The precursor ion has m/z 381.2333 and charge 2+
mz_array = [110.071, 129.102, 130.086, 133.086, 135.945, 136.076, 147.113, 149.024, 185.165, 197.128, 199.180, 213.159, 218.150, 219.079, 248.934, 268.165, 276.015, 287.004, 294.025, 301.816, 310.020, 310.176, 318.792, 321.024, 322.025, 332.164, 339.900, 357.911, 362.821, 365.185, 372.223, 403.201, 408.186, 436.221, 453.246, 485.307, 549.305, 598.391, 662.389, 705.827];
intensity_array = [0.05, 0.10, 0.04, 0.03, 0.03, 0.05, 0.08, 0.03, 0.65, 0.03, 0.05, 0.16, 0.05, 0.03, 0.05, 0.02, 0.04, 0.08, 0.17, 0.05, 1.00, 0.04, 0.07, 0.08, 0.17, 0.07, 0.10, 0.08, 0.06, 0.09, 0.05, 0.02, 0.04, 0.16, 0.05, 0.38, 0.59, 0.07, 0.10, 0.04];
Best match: VLLAM[+15.9949]AK (98%)
Modified residues: oxidation on M5; Elemental formula: C34H64N8O9S; Monoisotopic mass: 760.4517 Da; Bonds covered: 6 of 6; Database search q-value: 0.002; Observed mass: 760.452 Da
Peak assignments:
ion	m/z
y1-H2O+	129.102
y1-NH3+	130.086
y1+	147.113
a2+	185.165
b2+	213.159
y2+	218.150
int LAM[+15.9949]	332.164
y3+	365.185
precursor-H2O++	372.223
int LAM[+15.9949]A	403.201
y4+	436.221
y5-CH4SO+	485.307
y5+	549.305
y6-CH4SO+	598.391
y6+	662.389

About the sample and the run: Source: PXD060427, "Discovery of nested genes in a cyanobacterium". The sample originates from Synechocystis sp. PCC 6803. Recorded for this sample: strain: PCC 6803 wild type; material: cells; genotype: wild type carrying rhamnose-inducible FLAG-tagged protein plasmid; medium: CD medium, high-density cultivation; time: 24 h after rhamnose induction; extract: anti-FLAG co-immunoprecipitation eluate. Proteolysis: trypsin. Source instrument: Q Exactive HF. The software merged each recognised isotope cluster into one peak at charge 1.